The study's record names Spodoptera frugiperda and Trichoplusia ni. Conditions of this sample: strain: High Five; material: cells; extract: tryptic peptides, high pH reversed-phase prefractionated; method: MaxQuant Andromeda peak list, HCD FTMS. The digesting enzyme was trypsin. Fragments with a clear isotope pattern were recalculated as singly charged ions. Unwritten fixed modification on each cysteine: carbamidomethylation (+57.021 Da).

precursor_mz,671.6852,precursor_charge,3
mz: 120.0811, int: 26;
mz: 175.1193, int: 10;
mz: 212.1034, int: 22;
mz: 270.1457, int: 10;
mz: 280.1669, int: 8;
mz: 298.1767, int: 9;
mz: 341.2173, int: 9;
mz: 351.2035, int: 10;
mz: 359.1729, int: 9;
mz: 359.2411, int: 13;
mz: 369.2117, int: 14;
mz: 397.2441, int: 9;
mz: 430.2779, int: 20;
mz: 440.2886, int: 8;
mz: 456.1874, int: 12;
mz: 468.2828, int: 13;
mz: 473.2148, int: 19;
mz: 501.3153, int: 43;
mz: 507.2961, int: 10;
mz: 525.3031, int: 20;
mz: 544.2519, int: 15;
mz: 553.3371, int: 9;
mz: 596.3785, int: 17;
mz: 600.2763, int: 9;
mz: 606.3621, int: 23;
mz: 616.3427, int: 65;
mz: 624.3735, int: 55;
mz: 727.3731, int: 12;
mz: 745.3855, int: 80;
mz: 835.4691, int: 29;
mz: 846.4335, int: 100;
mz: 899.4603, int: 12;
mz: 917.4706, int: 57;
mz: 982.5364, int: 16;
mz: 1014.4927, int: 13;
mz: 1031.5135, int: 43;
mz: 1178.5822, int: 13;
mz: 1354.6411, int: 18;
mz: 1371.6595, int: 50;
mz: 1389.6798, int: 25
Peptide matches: {"APTVVGVPNFNATEDAAALR": "99%"}
Chemical formula: C88H141N25O29
Theoretical neutral mass: 2012.0327 Da
Mass error: +0.5 ppm
Cleavages seen: 15 of 19
Species: Trichoplusia ni
Neutral mass: 2012.034 Da
Order not fixed by the main ion series: A1-T3, P8-N9, A18-L19
Fragment ions: 175.12 -> y1, 359.24 -> y3, 430.28 -> y4, 501.32 -> y5, 616.34 -> y6, 745.39 -> y7, 846.43 -> y8, 917.47 -> y9, 1031.51 -> y10, 1178.58 -> y11, 1389.68 -> y13, 270.15 -> b3, 369.21 -> b4, 468.28 -> b5, 525.30 -> b6, 624.37 -> b7, 835.47 -> b9, 982.54 -> b10, 727.37 -> y7-H2O, 899.46 -> y9-H2O, 1014.49 -> y10-NH3, 1371.66 -> y13-H2O, 351.20 -> b4-H2O, 507.30 -> b6-H2O, 606.36 -> b7-H2O, 341.22 -> a4, 440.29 -> a5, 596.38 -> a7, 212.10 -> PN internal, 280.17 -> PTV-H2O internal, 298.18 -> PTV internal, 359.17 -> PNF internal, 397.24 -> PTVV internal, 473.21 -> PNFN internal, 544.25 -> PNFNA internal, 553.34 -> PTVVGV internal, 120.08 -> immonium F